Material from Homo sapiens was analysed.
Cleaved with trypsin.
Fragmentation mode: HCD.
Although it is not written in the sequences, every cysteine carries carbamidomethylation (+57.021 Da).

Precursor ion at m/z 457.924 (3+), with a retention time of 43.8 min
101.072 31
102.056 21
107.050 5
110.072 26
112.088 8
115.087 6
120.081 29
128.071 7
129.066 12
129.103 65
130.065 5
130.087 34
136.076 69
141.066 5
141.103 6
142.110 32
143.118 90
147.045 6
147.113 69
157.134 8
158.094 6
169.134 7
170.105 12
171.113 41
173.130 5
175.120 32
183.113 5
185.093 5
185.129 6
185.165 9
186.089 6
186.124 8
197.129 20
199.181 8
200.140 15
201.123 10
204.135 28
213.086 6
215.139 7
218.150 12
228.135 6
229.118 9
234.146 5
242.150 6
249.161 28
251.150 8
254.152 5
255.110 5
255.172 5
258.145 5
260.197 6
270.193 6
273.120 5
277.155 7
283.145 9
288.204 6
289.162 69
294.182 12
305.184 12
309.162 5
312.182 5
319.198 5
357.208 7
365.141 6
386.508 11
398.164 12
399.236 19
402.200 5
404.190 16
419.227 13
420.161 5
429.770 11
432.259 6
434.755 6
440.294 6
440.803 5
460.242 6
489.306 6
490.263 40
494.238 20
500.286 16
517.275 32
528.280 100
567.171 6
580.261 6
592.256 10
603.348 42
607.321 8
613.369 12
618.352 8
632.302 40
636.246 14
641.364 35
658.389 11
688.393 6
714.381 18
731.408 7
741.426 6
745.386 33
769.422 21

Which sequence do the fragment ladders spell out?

Neutral mass 1370.750 Da (precursor m/z 457.924, 3+).

From a start of water plus a proton (19.018), the y ions read from the C-terminal end:
y1 147.113: +128.095 = K
y2 218.150: +71.037 = A
y3 305.184: +87.034 = S
y4 419.227: +114.043 = N
y5 490.263: +71.036 = A
y6 603.348: +113.085 = L/I
y7 731.408: +128.060 = Q
The gap from the last y ion to the whole peptide (MH+) is 640.35, which corresponds to a gap, left open

Reading from the N-terminal end, the b series starts at a proton (1.007):
b2 270.193: +269.186 = a gap, perhaps L/I + R
b3 399.236: +129.043 = E
b4 528.280: +129.044 = E
b5 641.364: +113.084 = L/I
b6 769.422: +128.058 = Q

Combined: <gap 269.186>EELQLANSAK. These steps give only the mass of each gap. I and L are not distinguished.

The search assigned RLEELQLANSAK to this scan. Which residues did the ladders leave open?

- RL: calculated 269.185, observed 269.186
Peptide mass: 1370.752 Da (calculated).

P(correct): 99%
Peaks accounted for: y1 147.113; y2 218.150; y3 305.184; y4 419.227; y5 490.263; y6 603.348; y7 731.408; b2 270.193; b3 399.236; b4 528.280; b5 641.364; b6 769.422; y1-H2O 129.103; y1-NH3 130.087; y2-H2O 200.140; y2-NH3 201.123; y4-NH3 402.200; y7-NH3 714.381; b5-H2O²⁺ 312.182; a4 500.286; a5 613.369; a6 741.426; int. ANS-H2O 255.110; int. ANS 273.120; Q immonium 101.072; E immonium 102.056; R-NH3 immonium 112.088